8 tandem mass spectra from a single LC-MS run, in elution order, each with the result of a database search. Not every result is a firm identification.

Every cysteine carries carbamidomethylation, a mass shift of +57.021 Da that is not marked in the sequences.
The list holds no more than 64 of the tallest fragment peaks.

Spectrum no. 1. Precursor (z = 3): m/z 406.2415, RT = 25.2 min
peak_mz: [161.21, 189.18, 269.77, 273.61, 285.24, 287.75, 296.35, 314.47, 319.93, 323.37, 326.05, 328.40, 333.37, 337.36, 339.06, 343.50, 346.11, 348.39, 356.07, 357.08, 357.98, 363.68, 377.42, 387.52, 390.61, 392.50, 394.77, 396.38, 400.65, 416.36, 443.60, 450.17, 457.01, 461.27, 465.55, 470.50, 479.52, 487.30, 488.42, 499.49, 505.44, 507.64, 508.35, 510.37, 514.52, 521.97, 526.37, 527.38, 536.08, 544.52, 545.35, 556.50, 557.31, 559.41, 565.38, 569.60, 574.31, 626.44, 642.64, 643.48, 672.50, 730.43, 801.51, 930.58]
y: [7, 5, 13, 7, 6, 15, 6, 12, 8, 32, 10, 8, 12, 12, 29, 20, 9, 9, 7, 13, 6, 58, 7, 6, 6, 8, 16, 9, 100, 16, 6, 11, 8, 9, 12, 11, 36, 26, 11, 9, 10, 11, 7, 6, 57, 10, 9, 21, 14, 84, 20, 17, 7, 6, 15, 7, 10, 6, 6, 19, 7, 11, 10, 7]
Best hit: none found
Precursor neutral mass: 1215.703 Da

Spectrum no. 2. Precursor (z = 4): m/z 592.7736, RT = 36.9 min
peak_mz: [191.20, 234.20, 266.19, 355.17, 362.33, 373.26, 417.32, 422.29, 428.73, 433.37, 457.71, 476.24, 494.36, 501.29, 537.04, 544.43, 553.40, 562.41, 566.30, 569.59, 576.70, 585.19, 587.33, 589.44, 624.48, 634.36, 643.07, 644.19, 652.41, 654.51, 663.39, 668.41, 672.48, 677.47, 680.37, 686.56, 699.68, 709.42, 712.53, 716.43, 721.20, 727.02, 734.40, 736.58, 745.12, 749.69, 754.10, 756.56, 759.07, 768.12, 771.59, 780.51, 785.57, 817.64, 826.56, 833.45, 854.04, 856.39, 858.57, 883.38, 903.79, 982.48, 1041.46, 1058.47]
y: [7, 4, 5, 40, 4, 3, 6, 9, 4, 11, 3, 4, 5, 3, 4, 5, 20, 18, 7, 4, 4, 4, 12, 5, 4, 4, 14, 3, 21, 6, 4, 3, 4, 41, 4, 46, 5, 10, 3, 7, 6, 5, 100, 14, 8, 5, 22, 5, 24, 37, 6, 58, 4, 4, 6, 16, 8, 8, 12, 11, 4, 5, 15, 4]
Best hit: no peptide assigned
Precursor neutral mass: 2367.065 Da

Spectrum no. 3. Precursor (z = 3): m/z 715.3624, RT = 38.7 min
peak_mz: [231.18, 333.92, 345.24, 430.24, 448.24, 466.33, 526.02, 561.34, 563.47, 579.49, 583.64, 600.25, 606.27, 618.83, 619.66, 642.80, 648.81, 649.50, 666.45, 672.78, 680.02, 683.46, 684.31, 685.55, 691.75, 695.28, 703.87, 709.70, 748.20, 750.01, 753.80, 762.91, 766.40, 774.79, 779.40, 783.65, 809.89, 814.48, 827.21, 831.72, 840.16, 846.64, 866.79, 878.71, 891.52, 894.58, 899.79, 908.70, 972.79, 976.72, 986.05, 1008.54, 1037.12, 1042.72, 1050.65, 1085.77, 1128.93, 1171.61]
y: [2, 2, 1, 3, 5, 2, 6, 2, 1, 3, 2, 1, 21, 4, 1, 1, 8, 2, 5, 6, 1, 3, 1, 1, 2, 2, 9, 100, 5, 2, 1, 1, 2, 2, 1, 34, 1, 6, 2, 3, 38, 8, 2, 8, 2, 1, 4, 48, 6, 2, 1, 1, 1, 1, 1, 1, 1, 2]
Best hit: unidentified
Precursor neutral mass: 2143.065 Da

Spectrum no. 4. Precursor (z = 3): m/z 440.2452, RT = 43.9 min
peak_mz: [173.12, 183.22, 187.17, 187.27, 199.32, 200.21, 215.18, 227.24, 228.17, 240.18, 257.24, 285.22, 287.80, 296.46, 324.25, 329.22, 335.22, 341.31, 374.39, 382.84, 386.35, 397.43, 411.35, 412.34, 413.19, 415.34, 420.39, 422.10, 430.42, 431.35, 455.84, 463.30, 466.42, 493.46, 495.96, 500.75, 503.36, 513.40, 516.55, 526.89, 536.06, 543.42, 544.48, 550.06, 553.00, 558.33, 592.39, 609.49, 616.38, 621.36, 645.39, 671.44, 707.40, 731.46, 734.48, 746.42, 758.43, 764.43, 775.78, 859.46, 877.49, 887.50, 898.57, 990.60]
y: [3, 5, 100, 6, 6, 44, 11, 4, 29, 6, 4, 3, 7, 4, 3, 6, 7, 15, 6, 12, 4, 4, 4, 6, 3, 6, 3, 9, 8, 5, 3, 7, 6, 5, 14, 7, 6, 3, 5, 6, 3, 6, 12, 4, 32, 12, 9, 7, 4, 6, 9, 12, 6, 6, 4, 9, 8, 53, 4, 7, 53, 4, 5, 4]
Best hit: not identified
Precursor neutral mass: 1317.714 Da

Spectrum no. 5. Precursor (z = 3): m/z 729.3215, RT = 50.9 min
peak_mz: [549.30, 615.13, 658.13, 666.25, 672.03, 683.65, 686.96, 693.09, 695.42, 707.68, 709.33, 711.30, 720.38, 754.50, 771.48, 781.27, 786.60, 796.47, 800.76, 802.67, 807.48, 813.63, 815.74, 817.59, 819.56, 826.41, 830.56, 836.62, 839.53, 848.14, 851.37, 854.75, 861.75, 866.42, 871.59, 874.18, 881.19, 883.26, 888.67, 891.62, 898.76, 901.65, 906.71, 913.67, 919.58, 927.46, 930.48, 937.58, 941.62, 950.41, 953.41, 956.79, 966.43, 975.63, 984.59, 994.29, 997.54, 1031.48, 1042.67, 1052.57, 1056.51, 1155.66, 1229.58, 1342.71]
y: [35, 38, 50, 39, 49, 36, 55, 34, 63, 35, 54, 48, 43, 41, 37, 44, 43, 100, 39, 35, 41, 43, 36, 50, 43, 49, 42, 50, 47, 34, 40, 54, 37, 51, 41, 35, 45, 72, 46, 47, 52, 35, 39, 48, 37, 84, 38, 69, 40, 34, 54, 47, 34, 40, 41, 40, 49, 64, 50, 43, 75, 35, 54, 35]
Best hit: SMSSM[+15.9949]KESFVEMSSTSVMGK (0.80); else SM[+15.9949]SSMKESFVEMSSTSVMGK (0.05)
The doubt is over which residue is modified.
From protein: Titin (TTN, A0ABM5EUM0) | Precursor neutral mass: 2184.943 Da
Peaks accounted for (best match): 695.42 is y13(2+) | 709.33 is y7 | 796.47 is y8 | 927.46 is y9 | 984.59 is y18(2+) | 1031.48 is b9 | 1056.51 is y10 | 1155.66 is y11

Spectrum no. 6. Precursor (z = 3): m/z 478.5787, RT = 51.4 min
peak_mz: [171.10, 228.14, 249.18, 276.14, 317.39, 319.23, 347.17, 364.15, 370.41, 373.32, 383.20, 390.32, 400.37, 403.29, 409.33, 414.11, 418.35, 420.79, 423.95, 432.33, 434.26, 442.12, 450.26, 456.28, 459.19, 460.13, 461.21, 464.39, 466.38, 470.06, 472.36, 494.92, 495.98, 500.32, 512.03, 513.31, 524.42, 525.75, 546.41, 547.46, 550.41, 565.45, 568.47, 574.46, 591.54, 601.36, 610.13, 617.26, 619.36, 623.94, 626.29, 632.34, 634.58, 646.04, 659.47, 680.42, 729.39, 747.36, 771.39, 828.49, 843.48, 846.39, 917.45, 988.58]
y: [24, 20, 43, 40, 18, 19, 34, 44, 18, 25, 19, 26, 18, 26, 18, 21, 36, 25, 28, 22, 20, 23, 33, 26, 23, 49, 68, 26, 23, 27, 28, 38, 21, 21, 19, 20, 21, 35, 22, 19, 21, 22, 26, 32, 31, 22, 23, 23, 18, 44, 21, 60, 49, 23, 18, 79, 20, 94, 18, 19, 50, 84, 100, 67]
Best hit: AVGAFAAVDSFNHK (0.90)
Calculated mass: 1432.7099 Da | Explained intensity: 28% | Bonds covered: 8 of 13 | From protein: Parvalbumin (PVALB, A0A6J0T480) | Precursor neutral mass: 1432.714 Da
Peaks accounted for: 171.10 is b2 | 228.14 is b3 | 423.95 is y7(2+) | 459.19 is y8(2+) | 494.92 is y9(2+) | 568.47 is y10(2+) | 632.34 is y5 | 747.36 is y6 | 846.39 is y7 | 917.45 is y8 | 988.58 is y9

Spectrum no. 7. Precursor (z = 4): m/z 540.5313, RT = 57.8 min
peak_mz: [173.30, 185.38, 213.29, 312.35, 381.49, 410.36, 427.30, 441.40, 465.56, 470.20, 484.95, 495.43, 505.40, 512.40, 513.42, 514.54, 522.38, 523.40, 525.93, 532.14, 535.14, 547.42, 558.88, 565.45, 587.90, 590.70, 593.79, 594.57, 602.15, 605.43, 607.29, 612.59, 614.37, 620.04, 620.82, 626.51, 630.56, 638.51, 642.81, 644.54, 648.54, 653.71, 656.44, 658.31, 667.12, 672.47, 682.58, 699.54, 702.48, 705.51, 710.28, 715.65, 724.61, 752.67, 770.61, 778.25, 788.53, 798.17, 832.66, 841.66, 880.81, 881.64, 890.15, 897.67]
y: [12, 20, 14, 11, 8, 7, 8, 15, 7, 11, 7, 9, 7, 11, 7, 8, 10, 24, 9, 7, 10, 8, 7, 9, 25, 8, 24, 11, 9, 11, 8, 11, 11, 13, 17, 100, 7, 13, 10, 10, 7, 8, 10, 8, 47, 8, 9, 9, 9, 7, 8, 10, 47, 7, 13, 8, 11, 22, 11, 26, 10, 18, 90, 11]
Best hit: IVAPPSFDGTTMRFVVEHR (0.98)
Calculated mass: 2158.0993 Da | Explained intensity: 38% | Bonds covered: 10 of 18 | From protein: Uncharacterized protein C4orf54 homolog (C5H4orf54, A0ABM5GJY9) | Precursor neutral mass: 2158.096 Da
Peaks accounted for: 213.29 is b2 | 312.35 is y2 | 381.49 is b4 | 441.40 is y3 | 547.42 is b6-H2O | 565.45 is b6 | 587.90 is y9(2+) | 593.79 is y15(3+) | 638.51 is y10(2+) | 667.12 is y11(2+) | 724.61 is y12(2+) | 798.17 is y13(2+) | 841.66 is y14(2+) | 890.15 is y15(2+)

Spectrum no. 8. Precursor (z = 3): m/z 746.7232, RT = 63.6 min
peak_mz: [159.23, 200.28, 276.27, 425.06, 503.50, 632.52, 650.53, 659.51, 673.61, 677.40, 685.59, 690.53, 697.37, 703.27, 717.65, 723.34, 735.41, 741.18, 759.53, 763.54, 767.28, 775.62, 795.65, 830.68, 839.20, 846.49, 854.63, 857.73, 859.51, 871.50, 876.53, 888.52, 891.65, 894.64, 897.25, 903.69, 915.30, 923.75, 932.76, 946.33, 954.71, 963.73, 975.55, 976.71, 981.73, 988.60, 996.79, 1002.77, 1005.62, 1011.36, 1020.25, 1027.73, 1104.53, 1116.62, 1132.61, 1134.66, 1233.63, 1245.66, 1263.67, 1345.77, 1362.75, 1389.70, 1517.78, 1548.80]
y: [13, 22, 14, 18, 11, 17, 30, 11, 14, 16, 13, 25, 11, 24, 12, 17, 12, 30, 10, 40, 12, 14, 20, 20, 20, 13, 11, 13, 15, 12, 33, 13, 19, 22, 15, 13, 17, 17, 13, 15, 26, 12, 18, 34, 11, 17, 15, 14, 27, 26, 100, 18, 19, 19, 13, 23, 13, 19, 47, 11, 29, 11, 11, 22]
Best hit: none found
Precursor neutral mass: 2237.148 Da

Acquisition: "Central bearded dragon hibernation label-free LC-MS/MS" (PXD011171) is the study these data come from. Sample: Pogona vitticeps. Tissue homogenized in RIPA buffer with protease inhibitors, trypsin digestion, nanoLC C18 60 min gradient, Orbitrap Fusion Lumos positive DDA, HCD with ion-trap MS2, label-free quantification, Mascot search. Peptides were generated by digestion with trypsin. Instrument for these spectra: Orbitrap Fusion Lumos. The fragment scans are low resolution (about ±0.5 m/z).